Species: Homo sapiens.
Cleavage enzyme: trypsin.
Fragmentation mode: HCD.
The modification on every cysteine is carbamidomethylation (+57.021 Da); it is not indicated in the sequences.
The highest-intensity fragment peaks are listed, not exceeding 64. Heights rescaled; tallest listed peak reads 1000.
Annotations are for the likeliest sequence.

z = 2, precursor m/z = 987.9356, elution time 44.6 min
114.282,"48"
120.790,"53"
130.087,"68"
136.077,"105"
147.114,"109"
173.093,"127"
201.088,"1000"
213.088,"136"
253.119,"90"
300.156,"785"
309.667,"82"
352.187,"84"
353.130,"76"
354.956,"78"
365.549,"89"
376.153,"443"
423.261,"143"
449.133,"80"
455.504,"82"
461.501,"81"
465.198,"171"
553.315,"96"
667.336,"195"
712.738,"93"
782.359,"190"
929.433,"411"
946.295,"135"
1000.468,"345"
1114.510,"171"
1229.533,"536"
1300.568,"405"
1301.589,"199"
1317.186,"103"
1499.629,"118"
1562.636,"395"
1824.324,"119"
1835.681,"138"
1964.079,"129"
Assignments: 147.11 = y1 +K, 423.26 = y3 +YL, 667.34 = y5 +DE, 782.36 = y6 +D, 929.43 = y7 +F, 1000.47 = y8 +A, 1114.51 = y9 +N, 1229.53 = y10 +D, 1300.57 = y11 +A, 1562.64 = y13 +DM(+15.99), 201.09 = b2 +AE, 300.16 = b3 +V, 130.09 = y1-NH3, 173.09 = a2, 376.15 = int(LDM(+15.99)), 449.13 = int(DM(+15.99)AD), 136.08 = imm Y
Call: AEVLDM(+15.99)ADNAFDDEYLK [99%]
PTMs: oxidation on M6
Calculated mass: 1973.8564 Da
Source protein: Ecto-ADP-ribosyltransferase 3 (ART3, Q13508)
Residues: 26-42
Protein's organism: Homo sapiens
Order not shown by the fragments: A1-E2, D5-M6, D13-E14, Y15-L16